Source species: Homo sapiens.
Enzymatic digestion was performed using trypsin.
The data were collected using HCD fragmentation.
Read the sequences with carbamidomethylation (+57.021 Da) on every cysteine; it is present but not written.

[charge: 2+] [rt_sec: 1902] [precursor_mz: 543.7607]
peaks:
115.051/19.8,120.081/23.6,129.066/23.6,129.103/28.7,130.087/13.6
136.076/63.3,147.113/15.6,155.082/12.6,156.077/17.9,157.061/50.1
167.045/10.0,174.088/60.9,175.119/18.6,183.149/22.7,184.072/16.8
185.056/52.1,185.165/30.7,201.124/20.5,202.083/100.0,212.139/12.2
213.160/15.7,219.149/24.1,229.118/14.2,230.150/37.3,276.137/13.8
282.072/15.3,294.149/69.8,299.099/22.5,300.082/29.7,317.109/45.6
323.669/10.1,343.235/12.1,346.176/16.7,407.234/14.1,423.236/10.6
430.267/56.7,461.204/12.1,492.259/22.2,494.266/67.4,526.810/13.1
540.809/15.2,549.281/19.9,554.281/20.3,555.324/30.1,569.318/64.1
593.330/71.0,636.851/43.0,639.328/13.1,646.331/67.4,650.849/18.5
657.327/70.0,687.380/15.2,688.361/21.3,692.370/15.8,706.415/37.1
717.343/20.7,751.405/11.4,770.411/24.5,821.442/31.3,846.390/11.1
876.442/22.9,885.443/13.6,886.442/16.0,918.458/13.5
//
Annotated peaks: 147.113 y1 +K, 294.149 y2 +M[+15.9949], 407.234 y3 +I, 494.266 y4 +S, 657.327 y5 +Y, 770.411 y6 +L, 885.443 y7 +D, 202.083 b2 +NS, 317.109 b3 +D, 129.103 y1-H2O, 130.087 y1-NH3, 230.150 y2-CH4SO, 276.137 y2-H2O, 343.235 y3-CH4SO, 430.267 y4-CH4SO, 593.330 y5-CH4SO, 706.415 y6-CH4SO, 821.442 y7-CH4SO, 184.072 b2-H2O, 185.056 b2-NH3, 299.099 b3-H2O, 300.082 b3-NH3, 174.088 a2, 136.076 Y immonium
Sequence: NSDLYSIM[+15.9949]K [0.99]
Modifications: oxidation on M8
Formula: C46H75N11O17S
Calculated mass: 1085.5063 Da
Precursor error: +0.5 ppm
Observed mass: 1085.507 Da
Order taken from the database: N1-S2